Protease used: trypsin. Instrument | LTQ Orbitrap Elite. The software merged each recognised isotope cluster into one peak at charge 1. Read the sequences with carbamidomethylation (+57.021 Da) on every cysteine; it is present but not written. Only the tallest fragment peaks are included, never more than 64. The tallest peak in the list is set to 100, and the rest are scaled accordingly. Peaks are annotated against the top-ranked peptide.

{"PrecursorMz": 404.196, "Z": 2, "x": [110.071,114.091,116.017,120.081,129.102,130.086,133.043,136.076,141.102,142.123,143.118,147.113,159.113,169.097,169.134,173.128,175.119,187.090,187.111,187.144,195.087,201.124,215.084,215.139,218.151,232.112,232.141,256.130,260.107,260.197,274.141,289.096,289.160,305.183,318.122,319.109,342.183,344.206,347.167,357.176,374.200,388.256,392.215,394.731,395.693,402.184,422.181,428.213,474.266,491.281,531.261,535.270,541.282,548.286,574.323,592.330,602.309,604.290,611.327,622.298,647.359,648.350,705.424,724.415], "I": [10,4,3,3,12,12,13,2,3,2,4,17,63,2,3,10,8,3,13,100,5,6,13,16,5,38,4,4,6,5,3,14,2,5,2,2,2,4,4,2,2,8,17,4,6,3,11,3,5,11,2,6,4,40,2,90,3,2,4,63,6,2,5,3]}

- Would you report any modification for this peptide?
  No, none.

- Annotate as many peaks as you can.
  147.113	y1+ +K
260.197	y2+ +L
388.256	y4+ +GA
548.286	y5+ +C
647.359	y6+ +V
260.107	b2+ +CV
129.102	y1-H2O+
130.086	y1-NH3+
531.261	y5-NH3+
133.043	a1+
232.112	a2+
289.096	CGA internal
402.184	CGAL internal

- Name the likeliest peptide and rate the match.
  CVCGALK (very high)

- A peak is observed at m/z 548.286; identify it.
  At m/z 548.286: y5+, corresponding to the last 5 residues (CGALK), charge 1+.

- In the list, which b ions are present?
  b2.

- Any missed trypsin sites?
  No missed sites.

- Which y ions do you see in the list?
  y1, y2, y4, y5 and y6.